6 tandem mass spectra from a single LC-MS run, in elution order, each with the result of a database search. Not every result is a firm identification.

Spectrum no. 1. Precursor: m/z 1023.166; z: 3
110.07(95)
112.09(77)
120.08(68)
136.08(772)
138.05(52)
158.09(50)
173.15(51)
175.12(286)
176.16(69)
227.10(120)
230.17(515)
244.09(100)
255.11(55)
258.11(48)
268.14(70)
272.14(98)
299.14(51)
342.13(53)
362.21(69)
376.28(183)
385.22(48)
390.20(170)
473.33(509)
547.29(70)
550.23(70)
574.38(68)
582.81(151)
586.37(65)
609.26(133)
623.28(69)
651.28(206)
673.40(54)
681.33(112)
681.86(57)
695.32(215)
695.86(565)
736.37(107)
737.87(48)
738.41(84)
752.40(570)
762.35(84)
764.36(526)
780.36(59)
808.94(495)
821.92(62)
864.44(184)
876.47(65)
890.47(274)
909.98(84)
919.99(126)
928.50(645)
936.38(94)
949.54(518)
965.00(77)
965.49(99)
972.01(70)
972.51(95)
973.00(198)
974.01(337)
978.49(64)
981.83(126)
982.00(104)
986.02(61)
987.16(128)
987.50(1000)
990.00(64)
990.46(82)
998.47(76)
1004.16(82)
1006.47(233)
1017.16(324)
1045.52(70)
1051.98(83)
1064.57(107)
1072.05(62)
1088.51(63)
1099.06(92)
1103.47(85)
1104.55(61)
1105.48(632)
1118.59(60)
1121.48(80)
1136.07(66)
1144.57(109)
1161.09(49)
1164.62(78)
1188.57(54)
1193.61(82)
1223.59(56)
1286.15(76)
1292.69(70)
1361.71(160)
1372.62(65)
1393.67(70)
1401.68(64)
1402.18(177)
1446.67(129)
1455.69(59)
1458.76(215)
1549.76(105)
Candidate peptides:
1. [TMT6plex]-C[Carbamidomethyl]C[Carbamidomethyl]TLPEDQRLP[Oxidation]C[Carbamidomethyl]VEDYLSAILNR, probability 60%
2. something unlisted, probability 40%
Interpreted peaks: [(136.08, "immonium Y"), (1105.48, "b_7"), (764.36, "b_4"), (949.54, "y_8"), (230.17, "intact tag"), (1017.16, "prec-18(3+)"), (175.12, "y_1"), (695.32, "b_9(2+)"), (651.28, "b_3"), (973.00, "y_16-18(2+)"), (390.20, "b_1"), (736.37, "a_4"), (1064.57, "y_9"), (982.00, "y_16(2+)"), (272.14, "y_2-17"), (990.46, "b_6"), (1193.61, "y_10"), (112.09, "immonium R-17"), (550.23, "b_2"), (1292.69, "y_11"), (623.28, "a_3"), (362.21, "a_1"), (586.37, "y_5"), (1372.62, "b_9-17"), (673.40, "y_6"), (342.13, "int. PED"), (158.09, "y_1-17"), (385.22, "y_3-17")]

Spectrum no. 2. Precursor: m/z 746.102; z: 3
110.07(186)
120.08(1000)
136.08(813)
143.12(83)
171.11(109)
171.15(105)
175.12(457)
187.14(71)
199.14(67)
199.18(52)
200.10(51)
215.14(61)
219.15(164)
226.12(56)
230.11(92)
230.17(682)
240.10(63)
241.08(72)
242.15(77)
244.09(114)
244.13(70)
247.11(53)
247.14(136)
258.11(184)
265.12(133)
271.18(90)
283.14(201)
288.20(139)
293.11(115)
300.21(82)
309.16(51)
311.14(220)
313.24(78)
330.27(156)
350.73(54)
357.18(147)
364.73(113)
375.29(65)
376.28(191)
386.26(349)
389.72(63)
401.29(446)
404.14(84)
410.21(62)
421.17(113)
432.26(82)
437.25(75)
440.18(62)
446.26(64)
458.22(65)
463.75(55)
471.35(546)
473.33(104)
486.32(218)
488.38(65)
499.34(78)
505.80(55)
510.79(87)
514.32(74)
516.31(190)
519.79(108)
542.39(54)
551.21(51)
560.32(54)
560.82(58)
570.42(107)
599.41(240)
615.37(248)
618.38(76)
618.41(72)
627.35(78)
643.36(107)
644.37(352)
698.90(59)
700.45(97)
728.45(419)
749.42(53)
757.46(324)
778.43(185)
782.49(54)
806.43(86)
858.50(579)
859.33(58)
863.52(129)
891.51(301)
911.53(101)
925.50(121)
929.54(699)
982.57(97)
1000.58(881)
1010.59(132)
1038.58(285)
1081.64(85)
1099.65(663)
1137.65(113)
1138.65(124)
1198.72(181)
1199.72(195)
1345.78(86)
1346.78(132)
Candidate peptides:
1. LK[TMT6plex]QEYFVVAATLQDIIR, probability 99%
Residues the ladder does not order: L1-K2
Interpreted peaks: [(120.08, "immonium F"), (1000.58, "y_9"), (136.08, "immonium Y"), (929.54, "y_8"), (230.17, "intact tag"), (1099.65, "y_10"), (858.50, "y_7"), (471.35, "b_2"), (175.12, "y_1"), (401.29, "y_3"), (728.45, "b_4"), (644.37, "y_5"), (757.46, "y_6"), (891.51, "b_5"), (1038.58, "b_6"), (615.37, "int. K[TMT6plex]QE"), (599.41, "b_3"), (311.14, "int. YF"), (486.32, "int. K[TMT6plex]Q"), (283.14, "int. YF-28"), (1199.72, "y_11 isotope"), (516.31, "y_4"), (778.43, "int. K[TMT6plex]QEY"), (258.11, "int. QE"), (1198.72, "y_11"), (219.15, "int. FV-28"), (357.18, "int. LQD"), (288.20, "y_2"), (247.14, "int. FV"), (265.12, "int. EY-28"), (1010.59, "a_6"), (1346.78, "y_12 isotope"), (863.52, "a_5"), (1138.65, "b_7 isotope"), (293.11, "int. EY"), (244.09, "int. QD"), (364.73, "b_4(2+)"), (1137.65, "b_7"), (421.17, "int. QEY"), (171.11, "int. VA"), (519.79, "b_6(2+)"), (171.15, "int. VV-28"), (911.53, "y_8-18"), (982.57, "y_9-18"), (700.45, "a_4"), (230.11, "int. QE-28"), (271.18, "y_2-17"), (510.79, "b_6-18(2+)"), (1345.78, "y_12"), (1081.64, "y_10-18"), (143.12, "int. VA-28"), (300.21, "b_3(2+)"), (627.35, "y_5-17"), (242.15, "int. LQ"), (437.25, "b_5-18(2+)"), (187.14, "int. TL-28"), (244.13, "int. AAT"), (199.14, "int. VV"), (458.22, "int. TLQD"), (446.26, "b_5(2+)"), (240.10, "int. QE-18"), (410.21, "int. YFV"), (440.18, "int. EYF"), (215.14, "int. TL"), (560.82, "b_7-18(2+) isotope"), (226.12, "int. AAT-18"), (560.32, "b_7-18(2+)")]

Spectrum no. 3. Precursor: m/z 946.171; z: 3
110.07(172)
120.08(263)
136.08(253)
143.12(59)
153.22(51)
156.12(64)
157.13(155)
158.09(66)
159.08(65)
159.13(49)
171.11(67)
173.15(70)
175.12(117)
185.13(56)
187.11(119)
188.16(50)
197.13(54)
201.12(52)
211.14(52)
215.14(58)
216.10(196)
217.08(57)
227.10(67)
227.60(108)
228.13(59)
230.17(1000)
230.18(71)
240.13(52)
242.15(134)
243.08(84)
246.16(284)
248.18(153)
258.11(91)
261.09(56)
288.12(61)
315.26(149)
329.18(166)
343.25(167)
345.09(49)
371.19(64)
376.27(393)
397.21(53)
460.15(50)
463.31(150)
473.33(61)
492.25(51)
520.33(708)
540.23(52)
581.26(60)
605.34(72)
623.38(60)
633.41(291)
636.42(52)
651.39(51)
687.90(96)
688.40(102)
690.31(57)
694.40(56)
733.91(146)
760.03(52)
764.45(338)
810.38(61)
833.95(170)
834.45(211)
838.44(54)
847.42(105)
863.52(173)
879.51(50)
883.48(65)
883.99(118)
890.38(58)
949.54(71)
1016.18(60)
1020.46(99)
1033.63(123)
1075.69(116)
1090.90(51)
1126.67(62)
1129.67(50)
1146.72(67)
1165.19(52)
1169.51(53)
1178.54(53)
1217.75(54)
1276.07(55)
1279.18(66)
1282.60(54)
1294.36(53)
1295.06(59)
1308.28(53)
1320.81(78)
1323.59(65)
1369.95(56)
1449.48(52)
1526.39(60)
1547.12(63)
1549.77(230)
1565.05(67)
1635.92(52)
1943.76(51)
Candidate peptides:
1. TNLYQDDAVTGEAAGLALGLVMLGSK[TMT6plex], probability 99%
Residues the ladder does not order: T1-N2, Q5-V9, T10-G11, E12-L16, A17-L18, G19-L20
Interpreted peaks: [(230.17, "intact tag"), (520.33, "y_3"), (376.27, "y_1"), (764.45, "y_5"), (633.41, "y_4"), (136.08, "immonium Y"), (216.10, "b_2"), (863.52, "y_6"), (329.18, "b_3"), (463.31, "y_2"), (242.15, "int. AGL"), (1033.63, "y_8"), (1020.46, "b_9"), (258.11, "int. GEA"), (949.54, "y_18-18(2+)"), (288.12, "int. TGE"), (1217.75, "y_10"), (1178.54, "b_11"), (492.25, "b_4"), (1129.67, "y_9-17")]

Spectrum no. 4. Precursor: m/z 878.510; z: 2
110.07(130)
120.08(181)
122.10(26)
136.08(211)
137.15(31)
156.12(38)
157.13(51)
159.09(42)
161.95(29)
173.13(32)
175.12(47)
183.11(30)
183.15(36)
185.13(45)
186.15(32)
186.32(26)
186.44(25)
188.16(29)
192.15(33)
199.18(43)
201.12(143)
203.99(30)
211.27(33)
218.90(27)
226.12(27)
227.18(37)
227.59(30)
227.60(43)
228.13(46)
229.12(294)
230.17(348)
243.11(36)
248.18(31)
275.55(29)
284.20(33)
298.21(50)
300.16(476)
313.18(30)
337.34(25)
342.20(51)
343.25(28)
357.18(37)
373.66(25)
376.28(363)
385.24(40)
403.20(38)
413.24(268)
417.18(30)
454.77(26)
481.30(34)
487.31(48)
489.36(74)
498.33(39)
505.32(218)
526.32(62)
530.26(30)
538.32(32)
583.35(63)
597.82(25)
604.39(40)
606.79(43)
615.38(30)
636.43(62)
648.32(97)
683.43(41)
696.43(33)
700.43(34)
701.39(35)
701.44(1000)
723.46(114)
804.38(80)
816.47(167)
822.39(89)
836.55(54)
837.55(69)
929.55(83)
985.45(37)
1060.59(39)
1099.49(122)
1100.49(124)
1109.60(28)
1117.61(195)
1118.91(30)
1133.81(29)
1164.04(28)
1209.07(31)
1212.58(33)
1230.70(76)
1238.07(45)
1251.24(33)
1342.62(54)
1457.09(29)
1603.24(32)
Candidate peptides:
1. DLAILLGMLDPVEK[TMT6plex], probability 99%
Residues the ladder does not order: D1-L2
Interpreted peaks: [(701.44, "y_4"), (300.16, "b_3"), (376.28, "y_1"), (230.17, "intact tag"), (229.12, "b_2"), (413.24, "b_4"), (505.32, "y_2"), (1117.61, "y_8"), (816.47, "y_5"), (201.12, "a_2"), (929.55, "y_6"), (1230.70, "y_9"), (526.32, "b_5"), (157.13, "int. LA-28"), (298.21, "int. LAI"), (487.31, "y_2-18"), (185.13, "int. LA"), (199.18, "int. IL-28"), (683.43, "y_4-18"), (604.39, "y_3"), (385.24, "a_4"), (498.33, "a_5"), (1060.59, "y_7"), (227.18, "int. IL"), (696.43, "b_7"), (284.20, "int. LLG"), (417.18, "int. GMLD")]

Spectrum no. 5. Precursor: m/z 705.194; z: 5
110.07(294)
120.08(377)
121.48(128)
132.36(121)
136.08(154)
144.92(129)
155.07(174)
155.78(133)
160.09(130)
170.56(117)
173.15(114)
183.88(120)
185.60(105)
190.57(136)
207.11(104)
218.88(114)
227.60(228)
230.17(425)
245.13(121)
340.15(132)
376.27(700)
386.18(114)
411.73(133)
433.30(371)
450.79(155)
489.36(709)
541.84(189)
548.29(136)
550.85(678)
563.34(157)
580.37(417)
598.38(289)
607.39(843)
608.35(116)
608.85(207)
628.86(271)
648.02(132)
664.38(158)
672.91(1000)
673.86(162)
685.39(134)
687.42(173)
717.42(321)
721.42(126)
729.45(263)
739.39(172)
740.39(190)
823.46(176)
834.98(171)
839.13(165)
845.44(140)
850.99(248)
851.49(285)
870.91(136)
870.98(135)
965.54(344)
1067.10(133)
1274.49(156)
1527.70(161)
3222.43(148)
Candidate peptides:
1. [TMT6plex]-AK[TMT6plex]QNLSIMIQDLDIMMLTFHHFGK[TMT6plex] isolated at M+3, probability 99%
Residues the ladder does not order: A1-N4, L5-S6, Q10-D11, L12-I14, L17-H20
Interpreted peaks: [(672.91, "b_8(2+)"), (607.39, "b_7(2+)"), (376.27, "y_1"), (550.85, "b_6(2+)"), (230.17, "intact tag"), (580.37, "y_3"), (120.08, "immonium F"), (433.30, "y_2"), (717.42, "y_4"), (110.07, "immonium H"), (598.38, "b_7-18(2+)"), (851.49, "b_11(2+) isotope"), (729.45, "b_9(2+)"), (850.99, "b_11(2+)"), (608.85, "y_8(2+) isotope"), (541.84, "b_6-18(2+)"), (739.39, "y_10(2+)"), (673.86, "y_9(2+)"), (563.34, "y_3-17"), (450.79, "b_4(2+)"), (245.13, "int. IM"), (608.35, "y_8(2+)"), (386.18, "int. TFH")]

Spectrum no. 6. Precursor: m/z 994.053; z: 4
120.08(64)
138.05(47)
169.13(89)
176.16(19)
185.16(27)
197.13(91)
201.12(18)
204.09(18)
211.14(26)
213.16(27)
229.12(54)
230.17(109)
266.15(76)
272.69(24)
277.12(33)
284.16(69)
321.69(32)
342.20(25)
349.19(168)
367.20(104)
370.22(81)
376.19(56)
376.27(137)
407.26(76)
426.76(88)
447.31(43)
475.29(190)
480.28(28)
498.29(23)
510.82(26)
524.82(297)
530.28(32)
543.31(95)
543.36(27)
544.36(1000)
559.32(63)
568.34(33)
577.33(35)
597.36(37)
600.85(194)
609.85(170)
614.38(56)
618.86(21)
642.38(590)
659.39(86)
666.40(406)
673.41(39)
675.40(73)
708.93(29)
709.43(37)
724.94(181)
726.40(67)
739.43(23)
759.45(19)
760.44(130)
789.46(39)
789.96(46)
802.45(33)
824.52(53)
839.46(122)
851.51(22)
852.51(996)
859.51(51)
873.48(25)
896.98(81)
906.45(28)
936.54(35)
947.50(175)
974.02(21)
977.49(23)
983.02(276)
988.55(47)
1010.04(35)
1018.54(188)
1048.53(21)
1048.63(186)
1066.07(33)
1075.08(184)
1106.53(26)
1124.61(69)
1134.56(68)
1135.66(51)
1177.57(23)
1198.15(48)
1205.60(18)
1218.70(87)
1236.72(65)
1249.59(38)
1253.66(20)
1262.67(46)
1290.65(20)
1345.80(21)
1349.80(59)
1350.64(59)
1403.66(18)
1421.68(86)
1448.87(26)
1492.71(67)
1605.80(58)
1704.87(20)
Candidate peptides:
1. [TMT6plex]-AQNVPLPVSTLVEFVIAATDC[Carbamidomethyl]TAK[TMT6plex]EVTDPAK[TMT6plex] isolated at M+1, probability 99%
Residues the ladder does not order: A1-N3, P7-V8
Interpreted peaks: [(544.36, "y_3"), (852.51, "b_6"), (642.38, "b_4"), (983.02, "y_14(2+)"), (1018.54, "y_15(2+)"), (1048.63, "b_8"), (1075.08, "y_16(2+)"), (947.50, "y_13(2+)"), (376.27, "y_1"), (760.44, "y_5"), (839.46, "y_11(2+)"), (230.17, "intact tag"), (543.31, "b_3"), (197.13, "int. VP"), (169.13, "int. VP-28"), (1218.70, "b_10-18"), (659.39, "y_4"), (896.98, "y_12(2+)"), (266.15, "int. PVS-18"), (407.26, "int. VPLP"), (284.16, "int. PVS"), (1124.61, "y_17(2+)"), (1236.72, "b_10"), (120.08, "immonium F"), (1349.80, "b_11"), (376.19, "int. VEF"), (614.38, "a_4"), (229.12, "int. VE"), (824.52, "a_6"), (1135.66, "b_9"), (859.51, "y_6"), (1198.15, "y_18(2+)"), (988.55, "y_7"), (1262.67, "y_19(2+)"), (447.31, "y_2"), (673.41, "y_8(2+)"), (709.43, "y_9(2+) isotope"), (597.36, "int. PVSTLV"), (1066.07, "y_16-18(2+)"), (277.12, "int. EF"), (708.93, "y_9(2+)"), (185.16, "int. LV-28"), (213.16, "int. LV"), (211.14, "int. PL"), (1448.87, "b_12"), (342.20, "int. LVE"), (272.69, "y_3(2+)"), (739.43, "b_5"), (498.29, "int. PVSTL"), (1345.80, "y_8"), (974.02, "y_14-18(2+)"), (1253.66, "y_19-18(2+)"), (759.45, "y_10(2+)"), (201.12, "int. VT")]

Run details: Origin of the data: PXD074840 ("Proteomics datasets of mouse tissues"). Taxonomy: Mus musculus. Tissue-resolved proteome and N-glycoproteome atlas of adult male and female C57BL/6N mice across many tissues. Each tissue was analysed as a TMT 11-plex set of five males and five females plus a pooled reference. Experimental condition: strain: C57BL/6N; sex: male and female mixed in TMT set. Digested with trypsin. MS instrument: Orbitrap Exploris 240 | fragmentation: HCD.